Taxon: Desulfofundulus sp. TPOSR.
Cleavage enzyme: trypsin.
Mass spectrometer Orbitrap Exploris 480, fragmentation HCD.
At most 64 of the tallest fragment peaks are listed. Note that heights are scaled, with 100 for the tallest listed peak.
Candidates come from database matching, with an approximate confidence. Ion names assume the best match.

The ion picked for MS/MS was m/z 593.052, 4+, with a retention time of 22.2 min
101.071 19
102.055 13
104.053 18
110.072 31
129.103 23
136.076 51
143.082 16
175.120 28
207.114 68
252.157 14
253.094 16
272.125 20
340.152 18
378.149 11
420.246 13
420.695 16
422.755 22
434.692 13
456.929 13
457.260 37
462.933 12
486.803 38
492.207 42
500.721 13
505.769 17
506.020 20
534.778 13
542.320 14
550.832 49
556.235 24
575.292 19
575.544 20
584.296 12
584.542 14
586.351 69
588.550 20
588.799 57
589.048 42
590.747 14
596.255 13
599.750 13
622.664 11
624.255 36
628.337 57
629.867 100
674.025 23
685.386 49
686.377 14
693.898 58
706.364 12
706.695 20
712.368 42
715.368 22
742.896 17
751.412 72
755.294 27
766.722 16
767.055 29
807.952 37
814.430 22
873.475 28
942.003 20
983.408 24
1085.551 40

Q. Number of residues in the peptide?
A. Peptide length = 20 residues.

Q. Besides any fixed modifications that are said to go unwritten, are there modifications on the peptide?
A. No.

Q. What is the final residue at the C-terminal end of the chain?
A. That is arginine (R).

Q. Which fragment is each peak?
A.
175.120 → y1 +R
252.157 → y4^2 +TAR
422.755 → y7^2 +IVE
486.803 → y8^2 +K
550.832 → y9^2 +Q
586.351 → y10^2 +A
629.867 → y11^2 +S
420.246 → y11^3
693.898 → y12^2 +Q
462.933 → y12^3
751.412 → y13^2 +D
807.952 → y14^2 +L
873.475 → y15^2 +M
942.003 → y16^2 +H
628.337 → y16^3
674.025 → y17^3 +H
505.769 → y17^4
712.368 → y18^3 +D
766.722 → y19^3 +Y
575.292 → y19^4
624.255 → b5
755.294 → b6 +M
378.149 → b6^2
434.692 → b7^2 +L
983.408 → b8 +D
492.207 → b8^2
556.235 → b9^2 +Q
599.750 → b10^2 +S
542.320 → y9-NH3^2
685.386 → y12-NH3^2
742.896 → y13-NH3^2
590.747 → b10-H2O^2
207.114 → a2
596.255 → a5
588.550 → precursor-H2O^4
588.799 → precursor-NH3^4
253.094 → internal DH
101.071 → imm(Q)
102.055 → imm(E)
104.053 → imm(M)
110.072 → imm(H)
136.076 → imm(Y)
506.020 → y17^4 isotope
575.544 → y19^4 isotope
589.048 → precursor-NH3^4 isotope
767.055 → y19^3 isotope

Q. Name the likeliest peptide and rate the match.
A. AYDHHMLDQSAQKIVETARR
ID confidence: 99%